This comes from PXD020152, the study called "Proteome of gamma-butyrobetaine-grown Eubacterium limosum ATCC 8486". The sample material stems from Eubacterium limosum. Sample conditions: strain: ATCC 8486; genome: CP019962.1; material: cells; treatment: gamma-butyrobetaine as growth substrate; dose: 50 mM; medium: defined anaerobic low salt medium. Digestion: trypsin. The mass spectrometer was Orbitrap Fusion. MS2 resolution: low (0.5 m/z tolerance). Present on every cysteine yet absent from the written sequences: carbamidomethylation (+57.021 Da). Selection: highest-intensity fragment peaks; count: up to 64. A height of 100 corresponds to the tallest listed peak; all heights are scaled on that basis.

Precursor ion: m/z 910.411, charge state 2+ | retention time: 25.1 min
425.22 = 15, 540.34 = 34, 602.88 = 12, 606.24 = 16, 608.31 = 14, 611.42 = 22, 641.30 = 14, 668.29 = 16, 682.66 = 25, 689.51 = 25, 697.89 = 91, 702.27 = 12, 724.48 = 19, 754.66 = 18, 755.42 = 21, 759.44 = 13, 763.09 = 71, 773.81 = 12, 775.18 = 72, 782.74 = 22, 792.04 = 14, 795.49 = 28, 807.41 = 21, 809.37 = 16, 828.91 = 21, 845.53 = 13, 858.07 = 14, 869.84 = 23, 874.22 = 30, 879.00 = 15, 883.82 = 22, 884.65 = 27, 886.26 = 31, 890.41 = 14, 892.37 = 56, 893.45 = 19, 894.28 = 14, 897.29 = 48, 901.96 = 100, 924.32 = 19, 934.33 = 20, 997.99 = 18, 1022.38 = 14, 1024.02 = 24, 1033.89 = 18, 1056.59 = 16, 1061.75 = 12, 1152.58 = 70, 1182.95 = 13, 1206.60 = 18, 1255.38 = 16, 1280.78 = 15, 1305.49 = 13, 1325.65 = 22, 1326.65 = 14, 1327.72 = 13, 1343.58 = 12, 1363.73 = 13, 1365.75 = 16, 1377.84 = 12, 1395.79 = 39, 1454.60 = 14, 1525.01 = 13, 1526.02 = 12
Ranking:
* YFDNKNDQALADYDK - firm
PTMs: none; Formula: C80H114N20O29; Theoretical neutral mass: 1818.8061 Da; Matched intensity: 24%; Bond coverage: 7 of 14; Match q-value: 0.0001; From protein: Leucine--tRNA ligase (leuS, A0ABT5UUW2); Position in protein: 508-522; Taxon: Eubacterium limosum; Neutral mass: 1818.807 Da
Peak assignments: 425.22: y3, 611.42: y5, 724.48: y6, 795.49: y7, 1152.58: y10, 697.89: y12^2, 755.42: y13^2, 668.29: b5, 1395.79: b12, 540.34: y4 or b4, 1280.78: y11 or b11